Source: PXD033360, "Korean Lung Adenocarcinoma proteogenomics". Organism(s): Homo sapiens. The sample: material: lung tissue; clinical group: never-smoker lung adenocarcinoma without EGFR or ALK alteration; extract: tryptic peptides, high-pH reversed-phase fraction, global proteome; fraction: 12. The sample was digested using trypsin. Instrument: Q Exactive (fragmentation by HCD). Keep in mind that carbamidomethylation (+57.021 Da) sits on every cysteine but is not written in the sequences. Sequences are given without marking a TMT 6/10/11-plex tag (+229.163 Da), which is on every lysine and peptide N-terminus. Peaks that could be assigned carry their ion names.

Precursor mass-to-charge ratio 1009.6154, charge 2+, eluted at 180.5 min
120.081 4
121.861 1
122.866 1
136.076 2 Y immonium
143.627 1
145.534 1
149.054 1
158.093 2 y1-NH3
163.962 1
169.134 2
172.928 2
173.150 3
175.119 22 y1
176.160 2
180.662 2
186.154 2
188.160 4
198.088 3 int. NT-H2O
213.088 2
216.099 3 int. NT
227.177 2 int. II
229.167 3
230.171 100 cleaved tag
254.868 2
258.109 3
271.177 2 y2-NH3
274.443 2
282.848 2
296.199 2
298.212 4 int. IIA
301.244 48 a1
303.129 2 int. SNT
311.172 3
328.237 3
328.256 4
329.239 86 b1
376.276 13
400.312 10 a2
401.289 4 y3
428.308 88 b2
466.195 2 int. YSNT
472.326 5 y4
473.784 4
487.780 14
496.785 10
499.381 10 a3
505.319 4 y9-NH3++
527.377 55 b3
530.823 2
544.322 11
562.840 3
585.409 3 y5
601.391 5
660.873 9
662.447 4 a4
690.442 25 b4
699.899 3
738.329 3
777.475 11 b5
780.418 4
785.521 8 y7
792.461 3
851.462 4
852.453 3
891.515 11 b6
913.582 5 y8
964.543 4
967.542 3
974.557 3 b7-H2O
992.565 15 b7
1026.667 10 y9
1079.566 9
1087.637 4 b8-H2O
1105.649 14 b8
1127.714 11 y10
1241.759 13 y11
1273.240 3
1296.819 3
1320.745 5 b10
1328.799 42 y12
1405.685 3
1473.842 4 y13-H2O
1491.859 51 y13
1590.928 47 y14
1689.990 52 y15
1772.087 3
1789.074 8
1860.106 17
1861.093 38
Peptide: VVVYSNTIQSIIAIIR
Match probability: 99%
Mods: only the fixed ones
Error: +1.2 ppm
Share of listed intensity explained: 77%
Cleavages seen: 14 of 15
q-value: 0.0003
Protein: Guanine nucleotide-binding protein G(i) subunit alpha-3 (GNAI3, P08754)
Species: Homo sapiens
Precursor neutral mass: 2017.216 Da
Residues whose order the peaks leave open: none